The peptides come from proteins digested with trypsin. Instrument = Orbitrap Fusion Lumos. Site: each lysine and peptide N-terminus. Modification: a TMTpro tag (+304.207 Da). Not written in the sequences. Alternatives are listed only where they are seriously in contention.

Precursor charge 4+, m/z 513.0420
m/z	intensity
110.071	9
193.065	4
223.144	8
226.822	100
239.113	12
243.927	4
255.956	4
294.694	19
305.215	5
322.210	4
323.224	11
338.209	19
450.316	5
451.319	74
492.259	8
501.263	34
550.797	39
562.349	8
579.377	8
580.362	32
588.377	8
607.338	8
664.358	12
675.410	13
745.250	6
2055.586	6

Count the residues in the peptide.
Residue count: 13.

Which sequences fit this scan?
THLTEDVINAAEK
ID confidence: 99%

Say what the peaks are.
110.07 imm. H; 305.22 whole tag; 451.32 y1; 492.26 b6-H2O++; 501.26 b6++; 550.80 b7++; 562.35 y2-H2O; 580.36 y2; 607.34 b8++; 664.36 b9++

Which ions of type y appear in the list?
y1 and y2.

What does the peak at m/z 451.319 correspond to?
m/z 451.319 corresponds to y1, i.e. the last residue (K), charge 1+.

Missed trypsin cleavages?
Zero.